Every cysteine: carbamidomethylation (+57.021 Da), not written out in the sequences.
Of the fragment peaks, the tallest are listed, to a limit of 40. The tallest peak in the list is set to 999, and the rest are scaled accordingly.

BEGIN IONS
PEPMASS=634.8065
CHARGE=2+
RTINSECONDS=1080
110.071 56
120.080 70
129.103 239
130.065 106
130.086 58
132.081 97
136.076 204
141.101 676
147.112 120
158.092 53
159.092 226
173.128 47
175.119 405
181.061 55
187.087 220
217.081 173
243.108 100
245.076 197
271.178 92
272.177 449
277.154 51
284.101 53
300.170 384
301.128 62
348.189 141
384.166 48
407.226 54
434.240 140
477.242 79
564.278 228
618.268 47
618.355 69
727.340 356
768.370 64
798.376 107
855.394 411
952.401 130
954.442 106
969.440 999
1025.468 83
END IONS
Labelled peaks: y9 = 969.440, a2 = 272.177, y8 = 855.394, y1 = 175.119, b2 = 300.170, y6 = 727.340, y5 = 564.278, immonium W = 159.092, immonium Y = 136.076, y7 = 798.376, int NGA = 243.108, y4 = 477.242, int WN = 301.128, y1-NH3 = 158.092
Call: LWNGAYSSSQR (confidence 0.99)
Calculated monoisotopic mass: 1267.5945 Da
Mass error: +3.1 ppm
Intensity explained: 56%
Bonds covered: 7 of 10
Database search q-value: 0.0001
Measured neutral mass: 1267.598 Da
Residues the ladder does not order: L1-W2, S8-Q10

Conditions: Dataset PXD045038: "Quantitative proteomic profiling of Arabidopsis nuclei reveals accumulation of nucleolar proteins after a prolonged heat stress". The specimen is from Arabidopsis thaliana. Sample conditions: strain: Col-0; material: seedling nuclei; time: 15-day-old seedlings; medium: MS medium with 1% sucrose; extract: nuclear protein extract. For digestion, trypsin was used. The mass spectrometer was Q Exactive Plus.